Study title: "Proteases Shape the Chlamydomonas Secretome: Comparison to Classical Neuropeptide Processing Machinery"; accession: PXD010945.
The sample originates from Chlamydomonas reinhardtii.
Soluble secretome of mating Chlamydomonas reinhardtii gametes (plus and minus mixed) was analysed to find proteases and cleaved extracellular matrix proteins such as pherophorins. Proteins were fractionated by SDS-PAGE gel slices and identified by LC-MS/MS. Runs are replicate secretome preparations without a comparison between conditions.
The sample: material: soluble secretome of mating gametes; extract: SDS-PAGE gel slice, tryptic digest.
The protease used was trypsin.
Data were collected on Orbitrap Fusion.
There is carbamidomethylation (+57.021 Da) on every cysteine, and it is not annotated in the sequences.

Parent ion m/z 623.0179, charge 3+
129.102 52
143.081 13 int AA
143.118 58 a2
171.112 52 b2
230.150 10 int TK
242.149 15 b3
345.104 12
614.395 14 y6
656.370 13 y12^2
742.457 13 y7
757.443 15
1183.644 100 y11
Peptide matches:
1) AVAAAATKPSQEQLAAALR 0.90
Mods: none
Monoisotopic mass: 1866.0323 Da
Mass error: -0.2 ppm
Share of listed intensity explained: 78%
Source protein: Uncharacterized protein (CHLRE_17g700250v5, A0A2K3CNV8)
Taxon: Chlamydomonas reinhardtii
Precursor neutral mass: 1866.032 Da
Residues whose order the peaks leave open: A1-V2, A4-T7, P9-E12, L14-R19